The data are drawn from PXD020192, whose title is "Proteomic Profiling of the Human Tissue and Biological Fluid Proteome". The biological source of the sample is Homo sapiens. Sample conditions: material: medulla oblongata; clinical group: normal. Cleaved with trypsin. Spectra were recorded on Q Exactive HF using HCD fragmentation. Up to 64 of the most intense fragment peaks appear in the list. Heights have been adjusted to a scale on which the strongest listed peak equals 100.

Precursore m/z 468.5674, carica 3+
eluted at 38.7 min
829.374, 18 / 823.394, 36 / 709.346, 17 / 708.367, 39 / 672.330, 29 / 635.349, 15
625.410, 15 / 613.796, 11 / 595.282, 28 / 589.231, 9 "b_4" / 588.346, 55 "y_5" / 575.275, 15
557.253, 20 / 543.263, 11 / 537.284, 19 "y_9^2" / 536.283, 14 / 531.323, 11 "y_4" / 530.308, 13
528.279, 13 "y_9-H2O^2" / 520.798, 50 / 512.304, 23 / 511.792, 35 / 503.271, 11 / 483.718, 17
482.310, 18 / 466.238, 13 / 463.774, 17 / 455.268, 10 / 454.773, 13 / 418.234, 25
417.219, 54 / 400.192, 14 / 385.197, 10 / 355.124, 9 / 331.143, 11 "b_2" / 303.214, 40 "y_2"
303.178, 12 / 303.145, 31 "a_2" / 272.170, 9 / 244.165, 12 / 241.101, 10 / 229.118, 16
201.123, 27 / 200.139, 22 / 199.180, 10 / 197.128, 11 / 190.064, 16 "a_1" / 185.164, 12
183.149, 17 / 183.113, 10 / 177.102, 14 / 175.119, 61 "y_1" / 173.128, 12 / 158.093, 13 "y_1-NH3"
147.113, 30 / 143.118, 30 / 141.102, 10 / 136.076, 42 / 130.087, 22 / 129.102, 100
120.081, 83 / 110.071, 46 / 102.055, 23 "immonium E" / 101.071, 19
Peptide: (cam)-C(cam)LEENLGIDKR, probability 70%